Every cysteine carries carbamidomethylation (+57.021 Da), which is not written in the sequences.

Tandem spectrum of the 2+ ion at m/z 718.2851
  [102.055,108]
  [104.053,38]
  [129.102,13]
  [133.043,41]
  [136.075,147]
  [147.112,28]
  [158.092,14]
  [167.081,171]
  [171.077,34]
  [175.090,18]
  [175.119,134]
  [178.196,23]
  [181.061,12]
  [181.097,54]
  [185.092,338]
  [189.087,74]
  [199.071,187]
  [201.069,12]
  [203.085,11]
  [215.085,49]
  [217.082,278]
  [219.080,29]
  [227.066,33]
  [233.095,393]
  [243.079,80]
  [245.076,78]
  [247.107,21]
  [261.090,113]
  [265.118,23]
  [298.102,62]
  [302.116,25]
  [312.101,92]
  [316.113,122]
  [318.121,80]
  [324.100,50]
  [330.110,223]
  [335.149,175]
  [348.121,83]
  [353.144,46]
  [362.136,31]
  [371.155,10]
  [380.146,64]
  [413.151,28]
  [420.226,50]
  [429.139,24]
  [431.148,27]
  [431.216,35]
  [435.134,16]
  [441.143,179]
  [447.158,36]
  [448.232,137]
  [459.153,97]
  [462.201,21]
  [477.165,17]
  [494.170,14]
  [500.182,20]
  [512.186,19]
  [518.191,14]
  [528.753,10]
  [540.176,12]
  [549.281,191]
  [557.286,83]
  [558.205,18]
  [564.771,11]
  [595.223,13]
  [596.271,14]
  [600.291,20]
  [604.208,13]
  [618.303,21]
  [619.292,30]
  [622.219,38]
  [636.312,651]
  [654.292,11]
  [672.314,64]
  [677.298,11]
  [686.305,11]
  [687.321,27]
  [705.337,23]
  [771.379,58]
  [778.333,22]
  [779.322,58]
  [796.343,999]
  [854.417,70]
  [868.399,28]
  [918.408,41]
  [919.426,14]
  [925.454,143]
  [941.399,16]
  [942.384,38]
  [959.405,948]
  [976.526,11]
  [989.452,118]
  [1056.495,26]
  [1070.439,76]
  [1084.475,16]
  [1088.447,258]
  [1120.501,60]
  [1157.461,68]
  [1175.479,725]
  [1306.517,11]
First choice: EMSEYCSTLCR
Confidence: 0.99
PTMs: only the fixed ones | Molecular formula: C56H90N16O22S3 | Precursor error: -1.5 ppm | Share of listed intensity explained: 72% | Cleavages seen: 10 of 10 | Neutral mass: 1434.556 Da | Order not fixed by the main ion series: none
Interpreted peaks: 175.12 (y1), 335.15 (y2), 448.23 (y3), 549.28 (y4), 636.31 (y5), 796.34 (y6), 959.41 (y7), 1088.45 (y8), 1175.48 (y9), 1306.52 (y10), 261.09 (b2), 348.12 (b3), 477.17 (b4), 158.09 (y1-NH3), 318.12 (y2-NH3), 618.30 (y5-H2O), 778.33 (y6-H2O), 779.32 (y6-NH3), 941.40 (y7-H2O), 942.38 (y7-NH3), 1070.44 (y8-H2O), 1157.46 (y9-H2O), 243.08 (b2-H2O), 330.11 (b3-H2O), 459.15 (b4-H2O), 622.22 (b5-H2O), 102.06 (a1), 233.10 (a2), 171.08 (int ST-H2O), 189.09 (int ST), 199.07 (int SE-H2O), 201.07 (int MS-H2O), 217.08 (int SE), 219.08 (int MS), 324.10 (int YC), 362.14 (int SEY-H2O), 380.15 (int SEY), 462.20 (int CSTL), 540.18 (int SEYC), 104.05 (M immonium), 133.04 (C(cam) immonium), 136.08 (Y immonium)

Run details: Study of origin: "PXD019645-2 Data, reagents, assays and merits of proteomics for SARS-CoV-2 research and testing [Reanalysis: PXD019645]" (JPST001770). Peptides were produced with trypsin as the protease. The spectra were recorded on Orbitrap Fusion Lumos.